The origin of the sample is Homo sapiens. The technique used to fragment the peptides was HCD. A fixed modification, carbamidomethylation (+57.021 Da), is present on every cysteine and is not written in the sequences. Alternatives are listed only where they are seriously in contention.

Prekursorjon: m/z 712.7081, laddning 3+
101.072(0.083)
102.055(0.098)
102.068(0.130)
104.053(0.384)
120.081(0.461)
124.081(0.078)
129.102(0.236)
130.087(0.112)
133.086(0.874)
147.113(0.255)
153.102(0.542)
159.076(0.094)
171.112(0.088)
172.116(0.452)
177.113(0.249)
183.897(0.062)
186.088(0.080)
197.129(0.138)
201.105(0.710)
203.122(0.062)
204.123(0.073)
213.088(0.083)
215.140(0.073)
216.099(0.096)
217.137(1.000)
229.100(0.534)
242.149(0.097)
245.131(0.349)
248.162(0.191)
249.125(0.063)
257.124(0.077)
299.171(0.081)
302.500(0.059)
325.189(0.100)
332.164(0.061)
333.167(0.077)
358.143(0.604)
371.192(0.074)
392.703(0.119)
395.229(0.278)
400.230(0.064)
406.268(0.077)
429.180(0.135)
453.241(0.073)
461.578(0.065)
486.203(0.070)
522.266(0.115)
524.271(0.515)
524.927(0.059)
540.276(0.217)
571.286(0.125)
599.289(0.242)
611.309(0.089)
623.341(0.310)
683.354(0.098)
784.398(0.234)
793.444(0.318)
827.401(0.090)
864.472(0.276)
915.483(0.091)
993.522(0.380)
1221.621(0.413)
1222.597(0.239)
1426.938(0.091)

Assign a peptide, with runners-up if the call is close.
MISAGQLTLPMEAGLVEFTK
Probability: 99%
Next best: nothing close

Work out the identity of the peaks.
m/z 147.113: y1
m/z 248.162: y2
m/z 395.229: y3
m/z 524.271: y4
m/z 623.341: y5
m/z 793.444: y7
m/z 864.472: y8
m/z 993.522: y9
m/z 1221.621: y11
m/z 611.309: y11++
m/z 245.131: b2
m/z 332.164: b3
m/z 915.483: b9
m/z 129.102: y1-H2O
m/z 130.087: y1-NH3
m/z 683.354: b7-H2O
m/z 784.398: b8-H2O
m/z 217.137: a2
m/z 159.076: SA internal
m/z 171.112: GL internal
m/z 186.088: GQ internal
m/z 197.129: LT-H2O internal
m/z 201.105: PM-CO internal
m/z 215.140: LT internal
m/z 216.099: SAG internal
m/z 229.100: PM internal
m/z 242.149: QL internal
m/z 249.125: FT internal
m/z 257.124: AGQ internal
m/z 299.171: GQL internal
m/z 358.143: PME internal
m/z 371.192: EAGL internal
m/z 429.180: PMEA internal
m/z 486.203: PMEAG internal
m/z 599.289: PMEAGL internal
m/z 101.072: Imm-Q
m/z 102.055: Imm-E
m/z 104.053: Imm-M
m/z 120.081: Imm-F